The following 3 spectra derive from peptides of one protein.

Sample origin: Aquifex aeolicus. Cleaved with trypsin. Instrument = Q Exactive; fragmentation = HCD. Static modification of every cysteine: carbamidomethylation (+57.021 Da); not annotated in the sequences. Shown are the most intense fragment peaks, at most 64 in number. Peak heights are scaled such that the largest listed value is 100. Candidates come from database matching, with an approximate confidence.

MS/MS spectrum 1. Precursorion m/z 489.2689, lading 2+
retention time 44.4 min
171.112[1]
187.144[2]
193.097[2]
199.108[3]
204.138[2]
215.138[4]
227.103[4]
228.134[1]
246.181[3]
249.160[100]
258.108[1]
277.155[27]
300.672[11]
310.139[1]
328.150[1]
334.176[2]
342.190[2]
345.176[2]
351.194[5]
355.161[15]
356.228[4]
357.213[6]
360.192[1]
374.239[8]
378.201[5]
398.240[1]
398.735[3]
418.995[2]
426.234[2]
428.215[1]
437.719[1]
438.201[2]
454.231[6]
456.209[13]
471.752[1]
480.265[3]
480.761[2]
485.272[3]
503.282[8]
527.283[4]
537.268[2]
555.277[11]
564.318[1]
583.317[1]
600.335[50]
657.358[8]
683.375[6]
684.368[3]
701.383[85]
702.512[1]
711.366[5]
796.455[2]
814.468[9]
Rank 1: YITPEQVK
Chance of being right: 0.99
Fragment assignments: 171.112 internal TP-CO, 187.144 internal IT-CO, 199.108 internal TP, 215.138 internal IT, 227.103 internal PE, 228.134 internal QV, 246.181 y2, 249.160 a2, 258.108 internal EQ, 277.155 b2, 300.672 y5 2+, 310.139 internal TPE-H2O, 328.150 internal TPE, 342.190 y6-H2O 2+, 351.194 y6 2+, 355.161 internal PEQ, 356.228 y3-H2O, 357.213 y3-NH3, 360.192 b3-H2O, 374.239 y3, 378.201 b3, 398.735 y7-H2O 2+, 454.231 internal PEQV, 456.209 internal TPEQ, 480.265 prec-H2O 2+, 485.272 y4-H2O, 503.282 y4, 600.335 y5, 683.375 y6-H2O, 701.383 y6, 796.455 y7-H2O, 814.468 y7

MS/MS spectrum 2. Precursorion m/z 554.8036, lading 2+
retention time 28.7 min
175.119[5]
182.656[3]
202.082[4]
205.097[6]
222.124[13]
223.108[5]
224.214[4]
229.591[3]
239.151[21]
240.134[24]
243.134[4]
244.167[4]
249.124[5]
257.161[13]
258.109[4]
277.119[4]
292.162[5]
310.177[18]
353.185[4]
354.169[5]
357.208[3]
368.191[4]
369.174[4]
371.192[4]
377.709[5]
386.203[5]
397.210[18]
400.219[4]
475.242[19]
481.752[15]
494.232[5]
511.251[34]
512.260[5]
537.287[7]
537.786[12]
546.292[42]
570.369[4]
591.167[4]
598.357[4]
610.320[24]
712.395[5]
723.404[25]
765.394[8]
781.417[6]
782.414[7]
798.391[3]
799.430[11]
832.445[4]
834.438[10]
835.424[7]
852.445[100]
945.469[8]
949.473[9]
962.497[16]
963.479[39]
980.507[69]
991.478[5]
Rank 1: KQELVNSYK
Chance of being right: 0.99
Fragment assignments: 202.082 internal NS, 239.151 b2-H2O, 240.134 b2-NH3, 243.134 internal EL, 257.161 b2, 258.109 internal QE, 310.177 y2, 353.185 internal QEL-H2O, 368.191 b3-H2O, 369.174 b3-NH3, 371.192 internal QEL, 386.203 b3, 397.210 y3, 400.219 b7 2+, 481.752 b8 2+, 511.251 y4, 546.292 prec-NH3 2+, 598.357 b5, 610.320 y5, 712.395 b6, 723.404 y6, 781.417 b7-H2O, 799.430 b7, 834.438 y7-H2O, 835.424 y7-NH3, 852.445 y7, 945.469 b8-NH3, 962.497 b8, 963.479 y8-NH3, 980.507 y8

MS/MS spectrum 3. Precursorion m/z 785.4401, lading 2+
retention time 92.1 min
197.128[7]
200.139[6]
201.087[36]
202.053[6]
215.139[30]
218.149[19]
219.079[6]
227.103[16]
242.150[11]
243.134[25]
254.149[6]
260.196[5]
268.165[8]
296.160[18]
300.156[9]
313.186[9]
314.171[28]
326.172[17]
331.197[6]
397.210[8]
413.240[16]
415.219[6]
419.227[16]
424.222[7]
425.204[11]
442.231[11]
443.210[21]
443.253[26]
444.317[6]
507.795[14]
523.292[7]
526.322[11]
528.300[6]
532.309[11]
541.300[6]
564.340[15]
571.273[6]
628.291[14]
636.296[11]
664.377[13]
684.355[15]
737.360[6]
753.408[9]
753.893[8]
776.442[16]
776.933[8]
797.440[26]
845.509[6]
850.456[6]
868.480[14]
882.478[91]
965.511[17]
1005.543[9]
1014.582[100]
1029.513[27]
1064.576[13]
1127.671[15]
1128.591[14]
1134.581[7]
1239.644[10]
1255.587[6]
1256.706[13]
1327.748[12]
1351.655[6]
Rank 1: ELAELPSKEELIAK
Chance of being right: 0.99
Fragment assignments: 200.139 y2-H2O, 215.139 a2, 218.149 y2, 243.134 b2, 296.160 b3-H2O, 313.186 internal PSK, 314.171 b3, 415.219 a4, 425.204 b4-H2O, 443.210 b4, 444.317 y4, 507.795 y9 2+, 564.340 y10 2+, 571.273 internal PSKEE, 664.377 y12 2+, 684.355 internal PSKEEL, 776.442 prec-H2O 2+, 776.933 prec-NH3 2+, 868.480 b8, 1014.582 y9, 1127.671 y10, 1239.644 b11, 1256.706 y11, 1327.748 y12
Further peaks fit a co-eluting peptide: EALQVM(+15.99)PGGVNSPVR/2 at m/z 785.41, with 201.087 b2, 442.231 b4, 541.300 b5, 882.478 y9, 1029.513 y10

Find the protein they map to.
Large ribosomal subunit protein uL10 (rplJ, O67760).

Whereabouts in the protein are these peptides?
KQELVNSYK (25-33), YITPEQVK (139-146), ELAELPSKEELIAK (147-160).

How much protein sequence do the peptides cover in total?
Residue count: 31 covered of 199 total (16%).